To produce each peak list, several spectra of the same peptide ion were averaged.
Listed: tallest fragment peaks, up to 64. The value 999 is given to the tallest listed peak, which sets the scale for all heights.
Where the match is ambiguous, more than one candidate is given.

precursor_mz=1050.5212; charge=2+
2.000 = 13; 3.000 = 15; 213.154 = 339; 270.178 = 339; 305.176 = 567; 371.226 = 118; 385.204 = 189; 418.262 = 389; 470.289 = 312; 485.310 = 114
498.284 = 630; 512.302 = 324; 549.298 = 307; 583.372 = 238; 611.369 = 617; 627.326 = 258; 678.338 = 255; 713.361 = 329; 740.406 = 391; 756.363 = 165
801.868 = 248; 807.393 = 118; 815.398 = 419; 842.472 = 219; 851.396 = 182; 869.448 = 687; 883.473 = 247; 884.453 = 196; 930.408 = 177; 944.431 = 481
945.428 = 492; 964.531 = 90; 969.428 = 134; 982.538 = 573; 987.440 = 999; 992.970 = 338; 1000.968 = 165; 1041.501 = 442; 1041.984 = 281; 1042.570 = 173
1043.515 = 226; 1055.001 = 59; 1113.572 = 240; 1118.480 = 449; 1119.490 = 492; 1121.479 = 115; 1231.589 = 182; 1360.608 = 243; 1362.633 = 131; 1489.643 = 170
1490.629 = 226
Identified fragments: y3 (305.18), y4 (418.26), y5 (549.30), y6 (678.34), y7 (815.40), y8 (930.41), y9 (987.44), y10 (1118.48), y12 (1360.61), y13 (1489.64), y14²⁺ (801.87), y15²⁺ (851.40), y17²⁺ (944.43), y18²⁺ (1000.97), b2 (213.15), b3 (270.18), b5 (498.28), b6 (611.37), b7 (740.41), b8 (869.45), b9 (982.54), b10 (1113.57), y9-H2O (969.43), b9-H2O (964.53), a5 (470.29), a6 (583.37), precursor-H2O²⁺ (1041.50), precursor-NH3²⁺ (1041.98), y10 M+1 (1119.49), y13 M+1 (1490.63)
Best match: VLGEVIEEIMGDHEMLTGK, 99%
Calculated mass: 2099.0279 Da; Intensity explained: 73%; Order not fixed by the main ion series: T17-K19

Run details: In terms of species, the sample is from Zea mays. For these spectra the fragmentation method was CID.